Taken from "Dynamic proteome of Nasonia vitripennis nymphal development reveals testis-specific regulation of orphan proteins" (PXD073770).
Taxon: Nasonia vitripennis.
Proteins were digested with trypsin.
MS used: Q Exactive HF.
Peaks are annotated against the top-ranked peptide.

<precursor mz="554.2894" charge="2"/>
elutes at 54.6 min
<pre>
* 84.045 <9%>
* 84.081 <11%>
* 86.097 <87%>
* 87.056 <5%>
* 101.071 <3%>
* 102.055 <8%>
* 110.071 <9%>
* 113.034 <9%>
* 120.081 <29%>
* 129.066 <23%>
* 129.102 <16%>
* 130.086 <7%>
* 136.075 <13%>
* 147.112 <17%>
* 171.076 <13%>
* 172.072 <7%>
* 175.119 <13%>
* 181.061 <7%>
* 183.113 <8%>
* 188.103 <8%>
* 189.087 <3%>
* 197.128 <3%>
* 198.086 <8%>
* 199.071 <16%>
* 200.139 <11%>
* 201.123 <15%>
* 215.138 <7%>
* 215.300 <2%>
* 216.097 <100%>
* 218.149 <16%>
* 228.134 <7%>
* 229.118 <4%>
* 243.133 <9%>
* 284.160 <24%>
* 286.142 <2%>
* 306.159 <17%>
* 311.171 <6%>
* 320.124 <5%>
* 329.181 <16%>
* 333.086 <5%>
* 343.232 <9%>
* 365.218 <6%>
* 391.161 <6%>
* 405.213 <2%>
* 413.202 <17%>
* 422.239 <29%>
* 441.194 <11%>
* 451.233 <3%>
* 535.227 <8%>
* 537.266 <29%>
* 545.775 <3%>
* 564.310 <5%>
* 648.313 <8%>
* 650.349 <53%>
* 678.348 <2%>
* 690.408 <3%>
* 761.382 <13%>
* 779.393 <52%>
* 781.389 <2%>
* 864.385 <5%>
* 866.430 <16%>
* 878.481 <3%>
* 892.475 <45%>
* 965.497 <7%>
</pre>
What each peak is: 216.097 = b2, 86.097 = imm. L/I, 650.349 = y6, 779.393 = y7, 892.475 = y8, 422.239 = y4, 537.266 = y5, 120.081 = imm. F, 147.112 = y1, 129.102 = y1-H2O, 218.149 = y2, 199.071 = b2-NH3, 329.181 = b3, 201.123 = y2-NH3, 761.382 = y7-H2O, 441.194 = b4-NH3, 200.139 = y2-H2O, 84.081 = imm. K-NH3, 84.045 = imm. E-H2O, 243.133 = internal LE, 102.055 = imm. E, 188.103 = a2, 198.086 = b2-H2O, 228.134 = internal NL, 130.086 = y1-NH3, 215.138 = internal LE-CO, 391.161 = internal DGFA, 365.218 = y3, 311.171 = b3-H2O, 87.056 = imm. N, 320.124 = internal DGF, 229.118 = internal ID, 545.775 = precursor-NH3++, 286.142 = internal IDG, 405.213 = y4-NH3
Best hit: TNLEIDGFAK (0.99)
Chemical formula: C49H78N12O17 | Calculated mass: 1106.5608 Da | Backbone bonds with an ion: 8 of 9 | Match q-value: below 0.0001 | Protein: Dihydrolipoyl dehydrogenase (A0A7M7G3F1) | Measured neutral mass: 1106.564 Da